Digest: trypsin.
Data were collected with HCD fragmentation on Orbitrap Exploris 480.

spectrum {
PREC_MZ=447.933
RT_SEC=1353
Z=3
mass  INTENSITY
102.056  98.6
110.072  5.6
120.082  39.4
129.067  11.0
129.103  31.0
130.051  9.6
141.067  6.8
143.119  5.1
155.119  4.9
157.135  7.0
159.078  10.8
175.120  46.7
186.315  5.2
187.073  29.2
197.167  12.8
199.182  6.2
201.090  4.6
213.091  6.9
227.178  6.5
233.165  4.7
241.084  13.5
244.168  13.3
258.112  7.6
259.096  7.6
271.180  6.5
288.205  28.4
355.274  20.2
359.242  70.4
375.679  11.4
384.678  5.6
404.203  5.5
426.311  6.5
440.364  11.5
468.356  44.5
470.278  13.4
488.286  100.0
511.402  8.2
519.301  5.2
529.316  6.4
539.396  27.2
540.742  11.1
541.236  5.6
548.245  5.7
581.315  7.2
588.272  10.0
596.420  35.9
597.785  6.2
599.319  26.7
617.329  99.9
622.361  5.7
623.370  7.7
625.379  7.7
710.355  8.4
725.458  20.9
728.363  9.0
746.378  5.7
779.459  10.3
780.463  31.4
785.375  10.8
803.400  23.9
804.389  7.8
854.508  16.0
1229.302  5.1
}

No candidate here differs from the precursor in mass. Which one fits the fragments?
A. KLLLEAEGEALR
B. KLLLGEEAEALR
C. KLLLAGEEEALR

Choice C, KLLLAGEEEALR. b and y ion matches: 7 for A, 7 for B and 13 for C.

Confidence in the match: very strong, 99%
Annotated peaks: 488.286 y4 | 617.329 y5 | 102.056 E immonium | 359.242 y3 | 175.120 y1 | 468.356 b4 | 596.420 b6 | 187.073 int. GE | 288.205 y2 | 539.396 b5 | 599.319 y5-H2O | 803.400 y7 | 725.458 b7 | 355.274 b3 | 854.508 b8 | 241.084 int. EE-H2O | 470.278 y4-H2O | 440.364 a4 | 129.067 int. AG | 159.078 int. GE-CO | 785.375 y7-H2O | 728.363 y6-H2O | 511.402 a5 | 258.112 int. AGE | 259.096 int. EE | 271.180 y2-NH3 | 227.178 int. LL | 199.182 int. LL-CO | 746.378 y6 | 201.090 int. EA